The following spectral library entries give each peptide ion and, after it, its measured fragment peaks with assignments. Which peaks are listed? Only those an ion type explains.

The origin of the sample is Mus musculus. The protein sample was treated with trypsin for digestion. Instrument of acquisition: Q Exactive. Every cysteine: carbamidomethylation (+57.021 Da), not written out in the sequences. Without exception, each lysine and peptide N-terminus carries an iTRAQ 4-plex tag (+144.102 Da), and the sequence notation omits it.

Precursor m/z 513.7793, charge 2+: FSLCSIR
120.081 42 immonium F
133.043 9 immonium C(cam)
145.108 50 whole tag
158.092 17 y1-NH3
175.119 86 y1
264.183 9 a1
271.176 12 y2-NH3
288.203 38 y2
292.178 11 b1
379.210 10 b2
464.299 9 a3
492.294 20 b3
518.238 11 y4-NH3
535.266 18 y4
648.350 23 y5
652.325 11 b4
721.347 14 b5-H2O
735.382 100 y6
739.355 13 b5
Conf.: near certain, 99%

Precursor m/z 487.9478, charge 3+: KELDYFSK
120.081 16 immonium F
136.076 14 immonium Y
145.109 9 whole tag
209.156 8 b1 2+
273.678 37 b2 2+
291.215 24 y1
330.220 17 b3 2+
360.236 3 y2-H2O
378.246 53 y2
378.727 2 b4-H2O 2+
387.733 100 b4 2+
469.265 5 b5 2+
507.304 2 y3-H2O
525.315 27 y3
546.349 6 b2
659.433 3 b3
688.379 18 y4
774.461 17 b4
803.406 7 y5
937.525 3 b5
Conf.: near certain, 99%